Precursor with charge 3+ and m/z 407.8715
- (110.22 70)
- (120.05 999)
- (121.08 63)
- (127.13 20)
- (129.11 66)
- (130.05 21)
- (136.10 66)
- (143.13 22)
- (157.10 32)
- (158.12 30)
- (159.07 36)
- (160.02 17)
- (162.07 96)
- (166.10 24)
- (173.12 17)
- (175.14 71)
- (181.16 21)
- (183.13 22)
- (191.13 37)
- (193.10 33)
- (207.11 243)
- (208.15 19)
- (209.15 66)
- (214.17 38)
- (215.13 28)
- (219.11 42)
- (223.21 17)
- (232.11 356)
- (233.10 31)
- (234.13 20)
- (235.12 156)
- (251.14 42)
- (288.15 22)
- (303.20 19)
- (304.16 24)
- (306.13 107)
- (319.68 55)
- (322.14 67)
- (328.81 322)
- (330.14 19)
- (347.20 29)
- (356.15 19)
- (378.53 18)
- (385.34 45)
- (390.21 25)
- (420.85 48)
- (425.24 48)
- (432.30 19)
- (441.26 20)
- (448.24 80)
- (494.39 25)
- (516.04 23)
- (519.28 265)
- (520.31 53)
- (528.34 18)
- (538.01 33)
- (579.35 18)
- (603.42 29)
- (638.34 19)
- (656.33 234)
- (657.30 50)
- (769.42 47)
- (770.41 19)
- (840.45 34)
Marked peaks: {"y1 +R": 175.14, "y2 +G": 232.11, "y3 +D": 347.20, "y4 +T": 448.24, "y5 +A": 519.28, "y6 +H": 656.33, "y6^2": 328.81, "y7 +I": 769.42, "y7^2": 385.34, "y8 +A": 840.45, "y8^2": 420.85, "y9^2 +F": 494.39, "b2 +FS": 235.12, "y1-H2O": 157.10, "y2-H2O": 214.17, "a2": 207.11, "a4": 425.24, "immonium H": 110.22, "immonium F": 120.05, "y5 iso1": 520.31, "y6 iso1": 657.30, "y7 iso1": 770.41}
Peptide: FSFAIHATDGR - confident
PTMs: none
Formula: C55H80N16O16
Calculated mass: 1220.5938 Da
Precursor error: -0.9 ppm
Share of listed intensity explained: 70%
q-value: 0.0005
Protein match: Queuine tRNA-ribosyltransferase (tgt, A0A147J5J9)
Protein positions: 5-15
Precursor neutral mass: 1220.593 Da
Stretches of unproven order: F1-S2

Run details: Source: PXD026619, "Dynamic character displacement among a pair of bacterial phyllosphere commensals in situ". The study covers Rhizobium sp. Leaf68 and Sphingomonas sp. Leaf257. The peptides come from proteins digested with trypsin. These are HCD spectra acquired on Orbitrap Fusion. Fragment tolerance: 0.5 m/z.